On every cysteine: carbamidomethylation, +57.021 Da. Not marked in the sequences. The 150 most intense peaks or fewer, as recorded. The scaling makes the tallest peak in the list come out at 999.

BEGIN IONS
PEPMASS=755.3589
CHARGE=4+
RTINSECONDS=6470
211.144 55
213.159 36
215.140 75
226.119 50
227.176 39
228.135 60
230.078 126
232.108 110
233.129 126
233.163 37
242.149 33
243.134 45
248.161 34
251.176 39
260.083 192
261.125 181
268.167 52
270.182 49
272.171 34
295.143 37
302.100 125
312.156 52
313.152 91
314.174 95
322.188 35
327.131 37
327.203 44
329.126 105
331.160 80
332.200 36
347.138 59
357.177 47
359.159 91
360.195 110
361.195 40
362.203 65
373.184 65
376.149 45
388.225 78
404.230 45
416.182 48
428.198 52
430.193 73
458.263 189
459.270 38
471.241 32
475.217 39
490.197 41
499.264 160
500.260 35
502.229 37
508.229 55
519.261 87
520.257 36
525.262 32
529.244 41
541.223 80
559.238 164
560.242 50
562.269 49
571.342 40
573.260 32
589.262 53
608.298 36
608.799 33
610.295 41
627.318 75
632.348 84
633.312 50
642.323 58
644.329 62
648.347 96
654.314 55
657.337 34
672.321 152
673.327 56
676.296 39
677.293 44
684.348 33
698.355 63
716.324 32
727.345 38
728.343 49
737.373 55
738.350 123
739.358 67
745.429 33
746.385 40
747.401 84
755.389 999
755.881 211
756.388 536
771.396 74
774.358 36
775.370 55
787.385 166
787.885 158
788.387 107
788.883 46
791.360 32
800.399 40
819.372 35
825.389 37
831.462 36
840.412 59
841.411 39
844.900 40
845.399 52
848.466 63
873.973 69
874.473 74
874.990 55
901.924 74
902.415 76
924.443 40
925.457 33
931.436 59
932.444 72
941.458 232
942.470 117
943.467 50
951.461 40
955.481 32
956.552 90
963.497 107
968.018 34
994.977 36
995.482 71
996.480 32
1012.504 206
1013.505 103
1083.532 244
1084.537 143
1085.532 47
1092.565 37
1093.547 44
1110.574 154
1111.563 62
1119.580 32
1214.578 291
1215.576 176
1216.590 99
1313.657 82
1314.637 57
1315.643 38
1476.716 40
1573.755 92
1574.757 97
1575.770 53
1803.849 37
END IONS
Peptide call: SDGVAEIVCVSVNDPYVMAAWGAQHNTK, probability 99%
Mods: only the fixed ones
Bonds covered: 23 of 27
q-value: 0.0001
Protein: Peroxiredoxin-5 (732921, Q1HQ45)
Species: Bombyx mori
Order not shown by the fragments: S1-G3, W21-G22, T27-K28
Assigned peaks: 228.135 internal GVA, 248.161 y2, 260.083 b3, 314.174 internal AEI, 327.131 internal NDP, 329.126 internal CVS-H2O, 331.160 a4, 347.138 internal CVS, 357.177 internal GVAE, 359.159 b4, 360.195 internal PYV, 361.195 internal PYV 13C, 362.203 y3, 376.149 internal DPY, 416.182 internal SVND, 430.193 b5, 471.241 y8^2+, 475.217 internal DPYV, 490.197 internal NDPY, 499.264 y4, 525.262 y14^3+, 541.223 b6-H2O, 559.238 b6, 560.242 b6 13C, 562.269 internal PYVMA, 610.295 y5-NH3, 627.318 y5, 633.312 internal PYVMAA, 644.329 a7, 654.314 b7-H2O, 657.337 y12^2+, 672.321 b7, 673.327 b7 13C, 698.355 y6, 737.373 y7-H2O, 738.350 y7-NH3, 739.358 y7-NH3 13C, 771.396 b8, 787.385 y14^2+, 787.885 y14^2+ 13C, 788.387 y14^2+ 13C2, 788.883 y14^2+ 13C3, 844.900 y15^2+, 845.399 y15^2+ 13C, 901.924 y16^2+, 924.443 y8-NH3, 931.436 b9, 941.458 y8, 951.461 y17^2+, 994.977 y18^2+, 995.482 y9-NH3, 996.480 y9-NH3 13C, 1012.504 y9, 1013.505 y9 13C, 1083.532 y10, 1084.537 y10 13C, 1085.532 y10 13C2, 1214.578 y11, 1215.576 y11 13C, 1313.657 y12, 1476.716 y13, 1573.755 y14, 1574.757 y14 13C, 1575.770 y14 13C2
Probably mixed in: GEDVFDTVLMATGR [z=2] - 302.100 b3, 404.230 y4, 648.347 y6, 848.466 y8, 963.497 y9

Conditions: Species: Bombyx mori. Sample conditions: material: whole animal; time: egg, freshly laid (white); stage: egg. Protease for the digest: trypsin. These are HCD spectra acquired on Orbitrap Exploris 480.